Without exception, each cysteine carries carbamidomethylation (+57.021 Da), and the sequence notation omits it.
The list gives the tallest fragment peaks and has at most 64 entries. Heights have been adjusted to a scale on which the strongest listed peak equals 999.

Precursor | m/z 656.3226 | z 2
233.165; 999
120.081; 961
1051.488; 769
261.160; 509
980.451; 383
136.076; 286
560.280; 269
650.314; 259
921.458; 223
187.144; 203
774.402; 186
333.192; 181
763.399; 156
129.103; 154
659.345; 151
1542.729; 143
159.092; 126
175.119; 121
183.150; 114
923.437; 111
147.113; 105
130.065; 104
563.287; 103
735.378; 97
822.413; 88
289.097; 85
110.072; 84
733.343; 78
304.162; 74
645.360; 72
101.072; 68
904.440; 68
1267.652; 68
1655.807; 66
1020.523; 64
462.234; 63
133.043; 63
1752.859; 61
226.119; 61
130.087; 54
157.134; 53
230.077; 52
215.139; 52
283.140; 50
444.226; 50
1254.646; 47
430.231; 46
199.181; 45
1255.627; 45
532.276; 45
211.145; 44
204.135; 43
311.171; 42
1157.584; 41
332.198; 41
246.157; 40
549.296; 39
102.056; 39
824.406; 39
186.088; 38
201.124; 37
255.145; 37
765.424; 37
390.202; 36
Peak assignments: a2 (233.17), F immonium (120.08), y9 (1051.49), b2 (261.16), y8 (980.45), y5 (650.31), y2 (333.19), y6 (763.40), y1-18 (129.10), W immonium (159.09), y7 (923.44), y1 (147.11), y4 (563.29), internal-AGC (289.10), y3 (462.23), C(cam) immonium (133.04), y1-17 (130.09), y3-18 (444.23), b3 (332.20), E immonium (102.06), internal-IS (201.12)
Proposed sequence: FLAGCISTEWK
ID confidence: confident
Formula: C60H90N14O17S; Calculated monoisotopic mass: 1310.6329 Da; Error: -1.7 ppm; Matched intensity: 59%; Backbone bonds with an ion: 9 of 10; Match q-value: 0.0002; Protein: 26S proteasome regulatory non-ATPase subunit (Tb03.5L5.730, Q580S3); Protein positions: 154-164; Precursor neutral mass: 1310.631 Da; Residues whose order the peaks leave open: F1-L2

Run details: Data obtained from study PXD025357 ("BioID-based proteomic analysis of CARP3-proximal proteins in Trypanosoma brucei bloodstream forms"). Sample species: Trypanosoma brucei. The sample: material: cells; time: bloodstream form. The digesting enzyme was trypsin. Source instrument: Q Exactive. These are deconvoluted peaks, so an ion of higher charge, the precursor included, can appear at its 1+ m/z.